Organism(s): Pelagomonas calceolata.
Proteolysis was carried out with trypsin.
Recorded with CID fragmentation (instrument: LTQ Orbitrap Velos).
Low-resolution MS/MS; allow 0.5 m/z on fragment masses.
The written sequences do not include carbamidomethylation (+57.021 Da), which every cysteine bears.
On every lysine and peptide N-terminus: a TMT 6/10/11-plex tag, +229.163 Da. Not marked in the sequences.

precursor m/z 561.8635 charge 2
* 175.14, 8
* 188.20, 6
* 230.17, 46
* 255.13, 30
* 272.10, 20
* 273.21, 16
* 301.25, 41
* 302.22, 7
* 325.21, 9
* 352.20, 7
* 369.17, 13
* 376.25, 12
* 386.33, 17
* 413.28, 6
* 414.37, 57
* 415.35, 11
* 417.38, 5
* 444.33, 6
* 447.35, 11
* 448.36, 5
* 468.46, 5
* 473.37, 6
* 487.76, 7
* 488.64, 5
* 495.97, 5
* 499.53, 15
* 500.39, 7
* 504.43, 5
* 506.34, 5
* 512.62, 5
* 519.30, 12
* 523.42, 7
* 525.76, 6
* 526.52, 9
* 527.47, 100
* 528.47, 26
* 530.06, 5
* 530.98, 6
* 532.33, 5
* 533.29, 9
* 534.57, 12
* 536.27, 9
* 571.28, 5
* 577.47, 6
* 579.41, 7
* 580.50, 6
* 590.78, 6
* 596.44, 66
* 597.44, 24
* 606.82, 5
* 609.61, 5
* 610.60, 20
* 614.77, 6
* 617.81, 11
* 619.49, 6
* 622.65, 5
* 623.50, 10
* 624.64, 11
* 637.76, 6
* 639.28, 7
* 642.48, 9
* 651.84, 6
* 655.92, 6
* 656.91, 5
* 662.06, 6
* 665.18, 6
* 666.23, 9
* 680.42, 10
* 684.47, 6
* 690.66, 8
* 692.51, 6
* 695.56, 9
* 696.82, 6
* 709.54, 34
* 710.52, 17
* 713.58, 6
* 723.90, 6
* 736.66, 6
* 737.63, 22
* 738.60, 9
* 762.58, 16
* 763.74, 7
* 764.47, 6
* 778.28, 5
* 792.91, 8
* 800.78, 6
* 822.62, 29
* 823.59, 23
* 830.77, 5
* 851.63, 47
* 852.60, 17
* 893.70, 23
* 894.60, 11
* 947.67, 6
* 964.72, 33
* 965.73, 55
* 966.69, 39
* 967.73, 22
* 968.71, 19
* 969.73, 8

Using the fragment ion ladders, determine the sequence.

Taking the precursor at m/z 561.8635 with its charge of 2+, we get a neutral mass of 1121.712 Da.

y series, read from the C-terminus, starting from water plus a proton (19.018):
y1 175.14: +156.12 = R
y3 386.33: +211.19 = possibly N + P (order not shown)
y5 596.44: +210.11 = possibly L/I + P (order not shown)
y6 709.54: +113.10 = L/I
y7 822.62: +113.08 = L/I
Interval from the last y ion to the full peptide (MH+): 300.10 = A with the terminal +229.16

The b ions, taken from the N-terminus, build up from a proton (1.007):
b1 301.25: +300.24 = A with the terminal +229.16
b2 414.37: +113.12 = L/I
b3 527.47: +113.10 = L/I
b4 624.64: +97.17 = P
b5 737.63: +112.99 = L/I
b6 851.63: +114.00 = N
From the end of the b ladder to the whole peptide (MH+, less water): 253.08 = possibly P + R (order not shown)

Between the cleavages of b 851.63 and y 175.14, by the precursor mass: 96.96 = P

ALLPLNPR is the matched peptide, and its calculated mass is 1121.712 Da. The ladders do not distinguish L from I.

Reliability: 99%
Marked peaks:
- 527.47: b(3)
- 596.44: y(5)
- 414.37: b(2)
- 851.63: b(6)
- 301.25: b(1)
- 709.54: y(6)
- 822.62: y(7)
- 528.47: b(3) M+1
- 597.44: y(5) M+1
- 737.63: b(5)
- 852.60: b(6) M+1
- 710.52: y(6) M+1
- 386.33: y(3)
- 499.53: a(3) or y(4)
- 624.64: b(4)
- 415.35: b(2) M+1
- 738.60: b(5) M+1
- 175.14: y(1)
- 579.41: y(5)-NH3
- 692.51: y(6)-NH3